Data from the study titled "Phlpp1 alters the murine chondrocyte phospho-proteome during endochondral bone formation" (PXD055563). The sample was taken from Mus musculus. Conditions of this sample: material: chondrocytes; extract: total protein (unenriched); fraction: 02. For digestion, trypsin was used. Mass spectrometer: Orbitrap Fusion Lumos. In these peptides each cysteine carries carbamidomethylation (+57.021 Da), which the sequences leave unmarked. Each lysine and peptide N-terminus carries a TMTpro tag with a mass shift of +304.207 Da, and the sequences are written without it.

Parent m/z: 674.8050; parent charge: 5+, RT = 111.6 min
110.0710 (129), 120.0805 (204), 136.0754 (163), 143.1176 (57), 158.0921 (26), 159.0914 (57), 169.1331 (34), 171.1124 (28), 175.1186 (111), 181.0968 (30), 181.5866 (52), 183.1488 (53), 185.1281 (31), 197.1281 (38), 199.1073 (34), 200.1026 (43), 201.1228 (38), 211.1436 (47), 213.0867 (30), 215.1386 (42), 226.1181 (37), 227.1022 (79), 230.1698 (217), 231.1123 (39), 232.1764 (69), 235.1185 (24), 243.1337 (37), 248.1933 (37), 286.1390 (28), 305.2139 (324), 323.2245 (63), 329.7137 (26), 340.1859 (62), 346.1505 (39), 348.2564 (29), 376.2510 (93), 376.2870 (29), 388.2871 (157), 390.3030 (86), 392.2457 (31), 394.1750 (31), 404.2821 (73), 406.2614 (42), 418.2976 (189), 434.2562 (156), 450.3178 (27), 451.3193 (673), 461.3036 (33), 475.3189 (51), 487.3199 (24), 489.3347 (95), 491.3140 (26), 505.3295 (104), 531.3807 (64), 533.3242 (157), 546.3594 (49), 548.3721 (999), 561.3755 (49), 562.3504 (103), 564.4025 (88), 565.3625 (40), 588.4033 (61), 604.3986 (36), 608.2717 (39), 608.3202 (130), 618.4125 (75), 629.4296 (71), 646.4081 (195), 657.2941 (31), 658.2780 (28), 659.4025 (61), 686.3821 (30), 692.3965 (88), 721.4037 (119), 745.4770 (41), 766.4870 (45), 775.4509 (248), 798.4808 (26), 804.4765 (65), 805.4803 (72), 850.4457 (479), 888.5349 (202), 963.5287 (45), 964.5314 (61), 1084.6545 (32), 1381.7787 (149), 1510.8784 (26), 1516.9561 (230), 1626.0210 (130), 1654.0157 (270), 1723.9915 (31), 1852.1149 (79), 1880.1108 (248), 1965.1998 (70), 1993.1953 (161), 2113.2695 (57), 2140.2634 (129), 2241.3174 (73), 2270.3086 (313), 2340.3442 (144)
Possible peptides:
  EVIELPVKHPELFEALGIAQPK (confidence 99%)
Mods: only the fixed ones; Monoisotopic mass: 3368.9893 Da; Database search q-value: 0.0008; Taxon: Mus musculus; Measured neutral mass: 3368.989 Da
Annotation: 110.0710 Imm-H; 120.0805 Imm-F; 143.1176 int(LG-CO); 169.1331 int(PV-CO); 171.1124 int(LG); 183.1488 int(LP-CO); 185.1281 int(AL); 197.1281 int(PV); 199.1073 int(PE-CO); 200.1026 int(AQ); 211.1436 int(LP); 215.1386 int(IE-CO); 226.1181 int(QP); 227.1022 int(PE); 235.1185 int(HP); 243.1337 int(IE); 305.2139 tag ion; 340.1859 int(ELP); 406.2614 a(1); 434.2562 b(1); 451.3193 y(1); 505.3295 a(2); 533.3242 b(2); 548.3721 y(2); 618.4125 a(3); 629.4296 int(PVK); 646.4081 b(3); 659.4025 y(3)-NH3; 766.4870 int(PVKH); 775.4509 b(4); 888.5349 b(5); 1084.6545 b(7); 1516.9561 b(8); 1626.0210 a(9); 1654.0157 b(9); 1852.1149 a(11); 1880.1108 b(11); 1965.1998 a(12); 1993.1953 b(12); 2140.2634 b(13); 2340.3442 b(15)